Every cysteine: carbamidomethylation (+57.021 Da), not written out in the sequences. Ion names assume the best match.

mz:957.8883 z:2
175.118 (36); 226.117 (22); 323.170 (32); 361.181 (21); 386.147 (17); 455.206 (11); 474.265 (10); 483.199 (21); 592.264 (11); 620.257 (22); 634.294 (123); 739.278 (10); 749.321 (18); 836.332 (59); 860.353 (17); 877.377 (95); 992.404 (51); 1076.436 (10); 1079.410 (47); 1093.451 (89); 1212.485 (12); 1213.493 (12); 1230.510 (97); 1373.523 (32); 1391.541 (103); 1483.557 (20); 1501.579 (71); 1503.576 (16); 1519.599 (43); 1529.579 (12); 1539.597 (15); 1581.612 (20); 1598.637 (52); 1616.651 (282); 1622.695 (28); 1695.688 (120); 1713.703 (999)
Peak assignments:
175.118: y1 +R
361.181: y3 +GE
474.265: y4 +L
634.294: y5 +C
749.321: y6 +D
877.377: y7 +Q
992.404: y8 +D
1093.451: y9 +T
1230.510: y10 +H
860.353: y7-NH3
1076.436: y9-NH3
1213.493: y10-NH3
1373.523: y11-NH3
1501.579: y12-NH3
1598.637: y13-NH3
1695.688: y14-NH3
323.170: int PPQ
386.147: int PQC
483.199: int PPQC
620.257: int PPQCH
739.278: int PQCHTD
Ranking:
1. SDPPQCHTDQDCLGER: very strong, 99%
Mods: only the fixed ones
Monoisotopic mass: 1913.7632 Da
Bonds covered: 9 of 15
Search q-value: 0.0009
Organism: Homo sapiens
Observed mass: 1913.762 Da
Order taken from the database: S1-C6, G14-E15

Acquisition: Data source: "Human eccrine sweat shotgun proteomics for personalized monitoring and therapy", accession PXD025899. The sample was obtained from Homo sapiens. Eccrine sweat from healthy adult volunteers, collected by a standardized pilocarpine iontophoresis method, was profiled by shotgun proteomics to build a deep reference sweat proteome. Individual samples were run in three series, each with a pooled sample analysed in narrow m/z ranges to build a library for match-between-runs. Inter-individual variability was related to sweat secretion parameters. Conditions of this sample: material: eccrine sweat; clinical group: healthy. The proteins were cleaved with trypsin. The peptides were measured on Q Exactive Plus. Fragment m/z values are singly charged equivalents where a charge could be assigned, and as recorded otherwise.